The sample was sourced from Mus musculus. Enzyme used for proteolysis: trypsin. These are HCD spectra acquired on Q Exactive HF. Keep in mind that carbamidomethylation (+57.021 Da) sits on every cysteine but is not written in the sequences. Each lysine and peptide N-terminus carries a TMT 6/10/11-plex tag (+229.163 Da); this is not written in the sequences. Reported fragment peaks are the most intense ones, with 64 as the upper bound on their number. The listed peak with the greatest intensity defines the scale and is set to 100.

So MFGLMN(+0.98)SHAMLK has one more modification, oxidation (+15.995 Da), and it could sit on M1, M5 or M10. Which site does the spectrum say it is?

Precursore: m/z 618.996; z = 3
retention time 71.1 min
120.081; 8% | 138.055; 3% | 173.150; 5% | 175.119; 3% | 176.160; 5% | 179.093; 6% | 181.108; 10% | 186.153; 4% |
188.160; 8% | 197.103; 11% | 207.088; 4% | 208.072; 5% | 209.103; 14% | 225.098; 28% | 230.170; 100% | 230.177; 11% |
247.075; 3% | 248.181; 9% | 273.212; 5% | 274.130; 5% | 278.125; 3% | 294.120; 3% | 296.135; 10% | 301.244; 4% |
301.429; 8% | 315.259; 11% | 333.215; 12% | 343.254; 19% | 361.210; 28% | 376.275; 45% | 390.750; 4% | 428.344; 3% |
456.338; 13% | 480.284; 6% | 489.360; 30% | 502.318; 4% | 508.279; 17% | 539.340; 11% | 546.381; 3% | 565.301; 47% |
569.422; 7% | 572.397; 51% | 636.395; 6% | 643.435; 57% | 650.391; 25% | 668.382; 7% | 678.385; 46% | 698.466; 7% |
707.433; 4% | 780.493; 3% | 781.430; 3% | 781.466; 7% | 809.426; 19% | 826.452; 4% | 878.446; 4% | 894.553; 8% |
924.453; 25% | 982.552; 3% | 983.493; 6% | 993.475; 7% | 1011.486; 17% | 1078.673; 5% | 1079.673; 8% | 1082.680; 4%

Placement on M10 fits b5 at 809.426, b6 at 924.453 and b7 at 1011.486; placement on M5 does not. It is M10, and not M1, that fits b1 at 361.210, b3 at 565.301 and b4 at 678.385. The modification is on M10: MFGLMN(+0.98)SHAM(+15.99)LK.

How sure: 99%
Peak identities: 120.081 = imm(F) | 230.170 = whole tag | 278.125 = int SHA-H2O | 296.135 = int SHA | 333.215 = a1 | 361.210 = b1 | 376.275 = y1 | 480.284 = a2 | 489.360 = y2 | 508.279 = b2 | 565.301 = b3 | 572.397 = y3-CH4SO | 636.395 = y3 | 643.435 = y4-CH4SO | 650.391 = a4 | 678.385 = b4 | 707.433 = y4 | 780.493 = y5-CH4SO | 781.430 = a5 | 809.426 = b5 | 924.453 = b6 | 982.552 = y7-CH4SO | 983.493 = a7 | 993.475 = b7-H2O | 1011.486 = b7